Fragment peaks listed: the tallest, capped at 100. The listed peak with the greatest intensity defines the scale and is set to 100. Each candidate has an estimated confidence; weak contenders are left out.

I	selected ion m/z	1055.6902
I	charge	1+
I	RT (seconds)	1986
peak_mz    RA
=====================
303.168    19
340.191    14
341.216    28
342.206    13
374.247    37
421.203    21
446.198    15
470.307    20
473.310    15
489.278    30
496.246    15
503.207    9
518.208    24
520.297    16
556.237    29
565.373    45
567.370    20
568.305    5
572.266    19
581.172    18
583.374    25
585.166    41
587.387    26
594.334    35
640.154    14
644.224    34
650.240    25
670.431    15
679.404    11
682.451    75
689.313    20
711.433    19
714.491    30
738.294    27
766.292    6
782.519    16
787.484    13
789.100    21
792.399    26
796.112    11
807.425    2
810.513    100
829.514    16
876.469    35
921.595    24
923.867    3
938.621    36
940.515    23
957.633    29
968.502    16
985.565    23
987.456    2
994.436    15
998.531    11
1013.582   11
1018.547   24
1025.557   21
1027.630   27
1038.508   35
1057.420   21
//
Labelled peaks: y3 +QKV 374.247, y4 +V 473.310, y6 +KI 714.491, y7 +D 829.514, b3 +ILD 342.206, b4 +K 470.307, b5 +I 583.374, b6 +V 682.451, b7 +Q 810.513, b8 +K 938.621, b5-H2O 565.373, b8-NH3 921.595, a7 782.519, int. IVQ 341.216
Sequence: ILDKIVQKV
Confidence in the match: almost certain
Modified residues: none; Intensity explained: 35%; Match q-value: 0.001; From protein: F-box only protein 25 (FBXO25, Q8TCJ0); Organism: Homo sapiens

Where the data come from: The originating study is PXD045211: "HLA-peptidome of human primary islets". Sample: Homo sapiens. The workflow contained no protease digestion step. The data come from timsTOF SCP.